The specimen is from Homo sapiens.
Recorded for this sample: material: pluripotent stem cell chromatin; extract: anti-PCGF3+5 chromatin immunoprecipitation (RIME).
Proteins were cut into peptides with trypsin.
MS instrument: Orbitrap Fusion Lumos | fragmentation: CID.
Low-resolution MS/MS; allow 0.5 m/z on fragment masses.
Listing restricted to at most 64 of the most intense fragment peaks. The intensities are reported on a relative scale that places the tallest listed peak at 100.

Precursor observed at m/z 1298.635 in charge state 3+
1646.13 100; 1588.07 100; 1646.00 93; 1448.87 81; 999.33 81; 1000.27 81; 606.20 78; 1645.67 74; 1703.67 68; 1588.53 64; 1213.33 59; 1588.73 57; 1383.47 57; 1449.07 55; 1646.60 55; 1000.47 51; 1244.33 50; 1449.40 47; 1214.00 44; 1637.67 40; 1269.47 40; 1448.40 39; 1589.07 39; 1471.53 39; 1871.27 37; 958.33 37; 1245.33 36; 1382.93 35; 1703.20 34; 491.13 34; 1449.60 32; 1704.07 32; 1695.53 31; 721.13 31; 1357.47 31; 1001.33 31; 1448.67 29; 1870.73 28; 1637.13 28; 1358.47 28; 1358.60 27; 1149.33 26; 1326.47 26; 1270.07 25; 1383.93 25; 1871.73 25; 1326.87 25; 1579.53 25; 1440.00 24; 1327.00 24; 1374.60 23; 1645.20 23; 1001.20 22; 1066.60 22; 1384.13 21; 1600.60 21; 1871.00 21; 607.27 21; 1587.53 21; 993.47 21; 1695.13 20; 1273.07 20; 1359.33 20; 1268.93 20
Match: [TMTpro]-ADN[Deamidated]N[Deamidated]FNK[TMTpro]EQQNAFYEILNMPNLNEEQR (0.30); or [TMTpro]-ADN[Deamidated]NFNK[TMTpro]EQQN[Deamidated]AFYEILNMPNLNEEQR (0.10); or [TMTpro]-ADN[Deamidated]NFN[Deamidated]K[TMTpro]EQQNAFYEILNMPNLNEEQR (0.05)
The site of the modification is ambiguous.
Precursor neutral mass: 3892.883 Da
Annotated peaks (first sequence):
491.13,b2
606.20,b3
607.27,b3 iso1
721.13,b4
993.47,b12²⁺
999.33,y8
1066.60,b13²⁺
1244.33,y10
1245.33,y10 iso1
1269.47,b16²⁺
1357.47,y11
1358.47,y11 iso1
1382.93,b18²⁺
1448.40,b19²⁺
1587.53,y23²⁺
1645.20,y24²⁺